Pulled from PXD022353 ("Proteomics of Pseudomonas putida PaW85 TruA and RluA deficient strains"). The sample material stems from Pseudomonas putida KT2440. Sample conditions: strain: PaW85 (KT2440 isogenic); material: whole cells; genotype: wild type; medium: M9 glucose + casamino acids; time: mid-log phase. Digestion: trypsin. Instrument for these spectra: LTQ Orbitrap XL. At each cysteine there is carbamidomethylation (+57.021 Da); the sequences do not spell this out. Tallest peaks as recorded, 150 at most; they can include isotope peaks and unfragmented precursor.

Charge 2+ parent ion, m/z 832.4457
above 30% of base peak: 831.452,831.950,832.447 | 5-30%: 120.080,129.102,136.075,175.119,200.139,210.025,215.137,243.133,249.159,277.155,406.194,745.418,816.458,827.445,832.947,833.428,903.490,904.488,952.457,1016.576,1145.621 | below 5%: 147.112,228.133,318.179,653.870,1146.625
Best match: YLELELSAANAGLATK
Estimated confidence: very strong
Also possible: none close
Modifications: none
Formula: C74H122N18O25
Precursor mass error: -3.6 ppm
Bonds covered: 8 of 15
Source protein: Exopolysaccharide transport protein (PP_3127, Q88I74)
Measured neutral mass: 1662.877 Da
Residues whose order the peaks leave open: Y1-L2, A9-T15
Fragment matches: 129.10 [y(1)-H2O]; 136.08 [Y immonium]; 147.11 [y(1)]; 215.14 [internal-LE-CO]; 243.13 [internal-LE]; 249.16 [a(2)]; 277.16 [b(2)]; 406.19 [b(3)]; 745.42 [y(8)]; 816.46 [y(9)]; 832.45 [prec²⁺]; 832.95 [prec²⁺ 13C]; 903.49 [y(10)]; 904.49 [y(10) 13C]; 1016.58 [y(11)]; 1145.62 [y(12)]; 1146.63 [y(12) 13C]